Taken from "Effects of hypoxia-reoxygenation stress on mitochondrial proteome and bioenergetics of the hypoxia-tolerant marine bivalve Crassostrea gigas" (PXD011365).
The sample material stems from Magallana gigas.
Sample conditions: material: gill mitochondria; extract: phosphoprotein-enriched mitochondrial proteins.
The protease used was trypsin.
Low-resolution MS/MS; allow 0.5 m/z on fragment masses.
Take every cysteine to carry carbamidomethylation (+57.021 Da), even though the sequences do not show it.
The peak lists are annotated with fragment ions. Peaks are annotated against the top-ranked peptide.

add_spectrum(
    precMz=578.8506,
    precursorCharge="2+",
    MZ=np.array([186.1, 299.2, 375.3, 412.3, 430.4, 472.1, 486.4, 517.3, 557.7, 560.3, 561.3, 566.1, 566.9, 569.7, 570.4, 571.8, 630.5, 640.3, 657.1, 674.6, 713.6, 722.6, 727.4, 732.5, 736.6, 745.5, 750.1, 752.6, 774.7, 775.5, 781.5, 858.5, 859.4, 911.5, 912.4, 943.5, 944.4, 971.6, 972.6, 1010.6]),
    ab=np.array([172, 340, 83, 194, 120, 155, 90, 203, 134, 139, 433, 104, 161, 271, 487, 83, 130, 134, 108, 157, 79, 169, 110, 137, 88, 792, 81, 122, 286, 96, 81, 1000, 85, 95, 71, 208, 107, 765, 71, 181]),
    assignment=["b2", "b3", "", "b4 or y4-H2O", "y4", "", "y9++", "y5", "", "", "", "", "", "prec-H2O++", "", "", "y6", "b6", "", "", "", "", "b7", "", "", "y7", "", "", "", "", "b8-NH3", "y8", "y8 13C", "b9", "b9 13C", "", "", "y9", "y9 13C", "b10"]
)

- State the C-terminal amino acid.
  K (lysine).

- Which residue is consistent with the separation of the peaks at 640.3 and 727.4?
  Subtraction gives 87.1, which matches the residue mass of serine (S) (87.0).

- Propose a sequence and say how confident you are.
  1. GQLIDLSALVK | very high